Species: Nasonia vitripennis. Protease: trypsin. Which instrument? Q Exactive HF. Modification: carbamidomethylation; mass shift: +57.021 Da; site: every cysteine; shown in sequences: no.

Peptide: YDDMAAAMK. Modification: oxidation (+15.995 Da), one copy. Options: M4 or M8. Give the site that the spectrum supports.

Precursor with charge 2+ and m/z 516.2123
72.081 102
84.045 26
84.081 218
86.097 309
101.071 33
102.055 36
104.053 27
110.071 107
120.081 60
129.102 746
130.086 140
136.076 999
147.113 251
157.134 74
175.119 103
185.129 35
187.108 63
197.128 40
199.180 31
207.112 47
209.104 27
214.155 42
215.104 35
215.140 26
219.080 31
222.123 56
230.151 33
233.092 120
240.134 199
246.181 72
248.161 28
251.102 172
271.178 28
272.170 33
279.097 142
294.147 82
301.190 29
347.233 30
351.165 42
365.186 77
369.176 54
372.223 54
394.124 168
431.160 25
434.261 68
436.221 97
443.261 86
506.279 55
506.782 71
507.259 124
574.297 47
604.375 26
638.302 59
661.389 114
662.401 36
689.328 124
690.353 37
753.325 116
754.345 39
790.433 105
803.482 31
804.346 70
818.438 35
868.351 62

So it is M8: YDDMAAAM(ox)K. M8 fits y2+ at 294.147, y4+ at 436.221 and y5+ at 507.259; the alternative, M4, fails to.

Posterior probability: 99%
Fragment matches:
* 84.081 = K-NH3 immonium
* 104.053 = M immonium
* 129.102 = y1-H2O+
* 130.086 = y1-NH3+
* 136.076 = Y immonium
* 147.113 = y1+
* 230.151 = y2-CH4SO+
* 251.102 = a2+
* 279.097 = b2+
* 294.147 = y2+
* 365.186 = y3+
* 372.223 = y4-CH4SO+
* 394.124 = b3+
* 436.221 = y4+
* 443.261 = y5-CH4SO+
* 507.259 = y5+
* 574.297 = y6-CH4SO+
* 638.302 = y6+
* 689.328 = y7-CH4SO+
* 753.325 = y7+
* 868.351 = y8+